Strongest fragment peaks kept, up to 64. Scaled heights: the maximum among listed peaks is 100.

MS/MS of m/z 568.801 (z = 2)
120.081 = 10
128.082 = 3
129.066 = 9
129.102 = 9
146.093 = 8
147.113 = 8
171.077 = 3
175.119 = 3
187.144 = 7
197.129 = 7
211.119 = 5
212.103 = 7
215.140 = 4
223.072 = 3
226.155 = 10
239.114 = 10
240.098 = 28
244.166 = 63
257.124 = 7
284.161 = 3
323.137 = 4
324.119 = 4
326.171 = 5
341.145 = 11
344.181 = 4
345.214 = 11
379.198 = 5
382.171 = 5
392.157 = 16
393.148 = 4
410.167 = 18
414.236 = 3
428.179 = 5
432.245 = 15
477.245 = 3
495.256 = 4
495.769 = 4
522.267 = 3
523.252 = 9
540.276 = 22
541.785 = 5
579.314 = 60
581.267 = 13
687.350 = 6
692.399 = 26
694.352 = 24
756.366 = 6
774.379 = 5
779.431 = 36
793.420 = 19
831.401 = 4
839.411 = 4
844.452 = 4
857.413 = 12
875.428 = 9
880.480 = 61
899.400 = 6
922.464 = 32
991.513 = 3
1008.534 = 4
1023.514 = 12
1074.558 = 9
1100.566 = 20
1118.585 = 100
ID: QQTSIFSTPK, near certain
Monoisotopic mass: 1135.5873 Da
Bond coverage: 9 of 9
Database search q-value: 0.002
Protein match: Nuclear pore complex protein Nup214 (LOC113491935, A0A7E5V9H4)
Protein positions: 1012-1021
Observed mass: 1135.587 Da
Residues the ladder does not order: none
Marked peaks:
m/z 120.081: imm. F
m/z 129.102: y1-H2O
m/z 147.113: y1
m/z 226.155: y2-H2O
m/z 239.114: b2-H2O
m/z 240.098: b2-NH3
m/z 244.166: y2
m/z 257.124: b2
m/z 341.145: b3-NH3
m/z 345.214: y3
m/z 414.236: y4-H2O
m/z 428.179: b4-NH3
m/z 432.245: y4
m/z 495.769: y9-H2O++
m/z 540.276: b5-H2O
m/z 579.314: y5
m/z 687.350: b6-H2O
m/z 692.399: y6
m/z 774.379: b7-H2O
m/z 779.431: y7
m/z 875.428: b8-H2O
m/z 880.480: y8
m/z 991.513: y9-NH3
m/z 1008.534: y9

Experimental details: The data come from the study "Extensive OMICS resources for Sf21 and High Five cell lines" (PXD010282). Species in the dataset: Spodoptera frugiperda and Trichoplusia ni. Sample conditions: strain: High Five; material: cells; extract: tryptic peptides, high pH reversed-phase prefractionated; method: MaxQuant Andromeda peak list, HCD FTMS. Digest: trypsin. The peak lists were processed by MaxQuant, which moves fragments of known charge to their 1+ m/z.